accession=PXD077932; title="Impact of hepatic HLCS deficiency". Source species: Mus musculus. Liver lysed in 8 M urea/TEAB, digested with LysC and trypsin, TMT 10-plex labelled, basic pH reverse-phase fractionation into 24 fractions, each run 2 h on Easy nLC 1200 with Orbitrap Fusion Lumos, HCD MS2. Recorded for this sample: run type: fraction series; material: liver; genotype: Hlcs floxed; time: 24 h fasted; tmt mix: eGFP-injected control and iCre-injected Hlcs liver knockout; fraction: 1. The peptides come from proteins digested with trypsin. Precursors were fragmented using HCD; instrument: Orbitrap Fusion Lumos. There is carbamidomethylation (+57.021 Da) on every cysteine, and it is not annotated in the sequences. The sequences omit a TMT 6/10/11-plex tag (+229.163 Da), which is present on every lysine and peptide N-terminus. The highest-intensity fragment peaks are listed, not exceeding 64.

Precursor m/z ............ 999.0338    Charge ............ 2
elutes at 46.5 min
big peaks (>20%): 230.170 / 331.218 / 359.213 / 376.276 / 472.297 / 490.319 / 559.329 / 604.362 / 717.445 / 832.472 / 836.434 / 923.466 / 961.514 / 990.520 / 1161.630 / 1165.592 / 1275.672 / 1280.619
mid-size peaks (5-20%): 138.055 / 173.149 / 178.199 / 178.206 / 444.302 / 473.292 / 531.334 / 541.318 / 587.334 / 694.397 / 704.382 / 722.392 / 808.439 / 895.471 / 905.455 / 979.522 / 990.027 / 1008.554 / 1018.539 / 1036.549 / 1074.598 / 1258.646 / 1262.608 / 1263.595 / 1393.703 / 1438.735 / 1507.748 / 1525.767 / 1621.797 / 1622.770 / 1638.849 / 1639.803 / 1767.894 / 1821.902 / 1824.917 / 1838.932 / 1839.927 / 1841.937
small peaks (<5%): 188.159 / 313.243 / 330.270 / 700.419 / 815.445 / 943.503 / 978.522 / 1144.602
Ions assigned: whole tag (230.170), a(1) (331.218), b(1) (359.213), y(1) (376.276), a(2) (444.302), b(2) (472.297), y(2)-NH3 (473.292), y(2) (490.319), a(3) (531.334), b(3)-H2O (541.318), b(3) (559.329), y(3)-NH3 (587.334), y(3) (604.362), a(4) (694.397), y(4)-NH3 (700.419), b(4)-H2O (704.382), y(4) (717.445), b(4) (722.392), a(5) (808.439), y(5)-NH3 (815.445), y(5) (832.472), b(5) (836.434), a(6) (895.471), b(6)-H2O (905.455), b(6) (923.466), y(6)-H2O (943.503), y(6) (961.514), precursor-H2O²⁺ (990.027), precursor-NH3²⁺ (990.520), a(7) (1008.554), b(7)-H2O (1018.539), b(7) (1036.549), y(7) (1074.598), y(8)-NH3 (1144.602), y(8) (1161.630), b(8) (1165.592), y(9)-NH3 (1258.646), b(9)-H2O (1262.608), b(9)-NH3 (1263.595), y(9) (1275.672), b(9) (1280.619), b(10) (1393.703), y(10) (1438.735), b(11) (1507.748), y(11) (1525.767), b(12) (1621.797), y(12) (1638.849)
Peptide candidates:
1. ELSYNSLEDLNNK, probability 99%
PTMs: only the fixed ones
Monoisotopic mass: 1996.0519 Da
Explained intensity: 87%
Measured neutral mass: 1996.053 Da
Stretches of unproven order: none